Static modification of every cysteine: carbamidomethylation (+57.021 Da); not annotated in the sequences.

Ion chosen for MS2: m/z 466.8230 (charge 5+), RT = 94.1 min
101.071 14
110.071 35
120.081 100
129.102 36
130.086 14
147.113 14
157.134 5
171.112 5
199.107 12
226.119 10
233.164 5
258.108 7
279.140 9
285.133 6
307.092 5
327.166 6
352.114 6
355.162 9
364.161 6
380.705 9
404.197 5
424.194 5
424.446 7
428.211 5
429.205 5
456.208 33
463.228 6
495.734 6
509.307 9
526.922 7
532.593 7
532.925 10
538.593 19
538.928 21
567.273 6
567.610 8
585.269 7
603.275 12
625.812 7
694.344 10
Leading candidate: TPQEFNPEHFLDDNHSFKK
Estimated confidence: 99%
Modified residues: none
Error: +1.0 ppm
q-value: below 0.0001
From protein: Cytochrome P450 2F2 (Cyp2f2, P33267)
Residues: 404-422
Species: Mus musculus
Precursor neutral mass: 2329.079 Da
Stretches of unproven order: T1-P2, P7-E8, F10-L11, N14-H15, S16-K18
Fragment matches:
101.071 → imm(Q)
110.071 → imm(H)
120.081 → imm(F)
129.102 → y1-H2O
130.086 → y1-NH3
147.113 → y1
171.112 → a2
199.107 → b2
226.119 → int(PQ)
258.108 → int(QE)
285.133 → int(HF)
327.166 → b3
355.162 → int(PQE)
364.161 → int(PEH)
380.705 → y6^2
428.211 → a4
456.208 → b4
463.228 → y11^3
495.734 → y8^2
509.307 → y4
538.593 → y13^3
538.928 → y13^3 isotope
585.269 → b5-H2O
603.275 → b5
625.812 → y10^2
694.344 → y11^2

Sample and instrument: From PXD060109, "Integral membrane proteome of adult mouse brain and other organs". The sample analysed here came from Mus musculus. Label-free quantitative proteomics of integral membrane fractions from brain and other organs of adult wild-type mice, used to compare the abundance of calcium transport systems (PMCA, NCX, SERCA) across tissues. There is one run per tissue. Experimental condition: genotype: wild type; material: lung; extract: integral membrane fraction (carbonate-extracted); time: adult. Digestion protease: trypsin.